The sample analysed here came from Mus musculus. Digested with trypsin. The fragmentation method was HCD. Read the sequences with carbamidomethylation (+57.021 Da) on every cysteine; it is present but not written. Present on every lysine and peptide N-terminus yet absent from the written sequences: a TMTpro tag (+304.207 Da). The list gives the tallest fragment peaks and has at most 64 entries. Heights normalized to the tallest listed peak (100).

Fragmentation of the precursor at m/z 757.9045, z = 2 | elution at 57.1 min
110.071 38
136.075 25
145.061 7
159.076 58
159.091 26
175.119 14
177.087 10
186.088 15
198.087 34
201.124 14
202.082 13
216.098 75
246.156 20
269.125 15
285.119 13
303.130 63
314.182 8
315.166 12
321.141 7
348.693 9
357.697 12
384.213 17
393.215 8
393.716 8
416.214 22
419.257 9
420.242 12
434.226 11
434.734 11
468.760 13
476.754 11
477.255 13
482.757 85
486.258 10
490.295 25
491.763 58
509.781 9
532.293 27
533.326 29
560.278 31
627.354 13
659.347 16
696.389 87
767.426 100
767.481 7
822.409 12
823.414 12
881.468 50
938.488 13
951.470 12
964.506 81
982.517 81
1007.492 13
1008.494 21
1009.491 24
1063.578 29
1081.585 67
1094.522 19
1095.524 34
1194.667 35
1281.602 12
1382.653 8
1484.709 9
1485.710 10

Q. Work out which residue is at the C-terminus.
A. It is threonine (T).

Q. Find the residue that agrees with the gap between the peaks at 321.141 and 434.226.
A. Between the peaks lies a gap of 113.085, matching leucine or isoleucine (L/I), for which the residue mass is 113.084.

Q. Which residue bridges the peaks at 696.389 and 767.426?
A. Here the gap is 71.037, a match for alanine (A) with its residue mass of 71.037.

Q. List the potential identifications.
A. DLYANTVLSGGT (0.99)

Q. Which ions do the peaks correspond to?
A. 136.075: Y immonium, 145.061: int SG, 159.076: y2-H2O+, 177.087: y2+, 186.088: int AN, 201.124: int TV, 202.082: int SGG, 216.098: y3-H2O+, 303.130: y4-H2O+, 315.166: int NTV, 321.141: y4+, 416.214: y5-H2O+, 420.242: b1+, 434.226: y5+, 533.326: b2+, 696.389: b3+, 767.426: b4+, 881.468: b5+, 964.506: b6-H2O+, 982.517: b6+, 1063.578: b7-H2O+, 1081.585: b7+, 1194.667: b8+

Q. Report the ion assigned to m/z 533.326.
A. The signal at m/z 533.326 is annotated b2+: the first 2 residues (DL), charge 1+.